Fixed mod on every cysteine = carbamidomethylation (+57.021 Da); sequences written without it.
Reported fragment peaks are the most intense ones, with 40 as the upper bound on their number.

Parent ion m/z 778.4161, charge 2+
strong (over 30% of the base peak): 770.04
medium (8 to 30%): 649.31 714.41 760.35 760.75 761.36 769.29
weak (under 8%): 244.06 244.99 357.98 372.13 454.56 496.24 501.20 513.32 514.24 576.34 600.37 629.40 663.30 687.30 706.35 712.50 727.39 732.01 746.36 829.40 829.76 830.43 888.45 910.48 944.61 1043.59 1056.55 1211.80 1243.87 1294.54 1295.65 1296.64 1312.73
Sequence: QLAAEVDAEKEKPK (confident, 99%)
Modifications: none; Calculated monoisotopic mass: 1554.8253 Da; Precursor mass error: -4.9 ppm; Share of listed intensity explained: 34%; Bonds covered: 8 of 13; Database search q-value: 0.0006; Protein: PDZ domain-containing protein (AB1Y20_020239, A0AB34JUI5); Position in protein: 187-200; Species: Prymnesium parvum; Neutral mass: 1554.818 Da
Labelled peaks:
- 244.06: y2
- 372.13: y3
- 496.24: b5-NH3
- 501.20: y4
- 513.32: b5
- 629.40: y5
- 649.31: y12-H2O^2 or y12-NH3^2
- 714.41: y13^2
- 727.39: b7
- 769.29: prec-H2O^2
- 829.40: y7
- 910.48: b9-NH3
- 944.61: y8
- 1043.59: y9
- 1295.65: b12-NH3
- 1312.73: b12

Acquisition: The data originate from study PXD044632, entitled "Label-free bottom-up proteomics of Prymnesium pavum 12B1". The sample is from Prymnesium parvum. Protease used: trypsin. Acquisition details: instrument Orbitrap Fusion, fragmentation CID. MS2 resolution: low (0.5 m/z tolerance).